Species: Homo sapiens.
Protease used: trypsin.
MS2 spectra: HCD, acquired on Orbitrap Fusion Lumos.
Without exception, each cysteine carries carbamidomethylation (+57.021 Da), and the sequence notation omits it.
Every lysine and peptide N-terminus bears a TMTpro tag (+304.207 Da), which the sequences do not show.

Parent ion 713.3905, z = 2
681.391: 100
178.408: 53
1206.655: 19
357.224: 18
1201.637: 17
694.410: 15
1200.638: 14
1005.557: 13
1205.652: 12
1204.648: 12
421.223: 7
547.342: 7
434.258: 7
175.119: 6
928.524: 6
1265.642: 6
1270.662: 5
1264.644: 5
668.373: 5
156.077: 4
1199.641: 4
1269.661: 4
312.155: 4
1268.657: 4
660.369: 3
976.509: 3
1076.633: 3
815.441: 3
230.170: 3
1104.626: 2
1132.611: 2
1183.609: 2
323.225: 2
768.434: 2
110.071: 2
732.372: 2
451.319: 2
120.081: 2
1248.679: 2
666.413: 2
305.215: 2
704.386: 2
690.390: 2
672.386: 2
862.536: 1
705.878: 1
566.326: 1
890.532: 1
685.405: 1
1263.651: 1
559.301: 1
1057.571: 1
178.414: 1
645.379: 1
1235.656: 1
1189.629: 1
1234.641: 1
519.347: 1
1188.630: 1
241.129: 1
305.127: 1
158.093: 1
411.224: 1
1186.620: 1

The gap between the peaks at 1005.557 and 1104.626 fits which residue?
The match is valine (V): gap 99.069, residue mass 99.068.

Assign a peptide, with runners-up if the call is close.
* ELFPVDVM(+15.99)R, probability 0.99

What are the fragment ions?
m/z 681.39: precursor-CH4SO^2+
m/z 357.22: y3-CH4SO
m/z 694.41: b3
m/z 1005.56: b6
m/z 421.22: y3
m/z 547.34: b2
m/z 434.26: b1
m/z 175.12: y1
m/z 928.52: y8-CH4SO
m/z 668.37: y6-CH4SO
m/z 1076.63: a7
m/z 815.44: y7-CH4SO
m/z 1104.63: b7
m/z 732.37: y6
m/z 120.08: Imm-F
m/z 666.41: a3
m/z 305.22: intact tag
m/z 704.39: precursor-H2O^2+
m/z 862.54: a5
m/z 890.53: b5
m/z 519.35: a2
m/z 305.13: y2-NH3
m/z 158.09: y1-NH3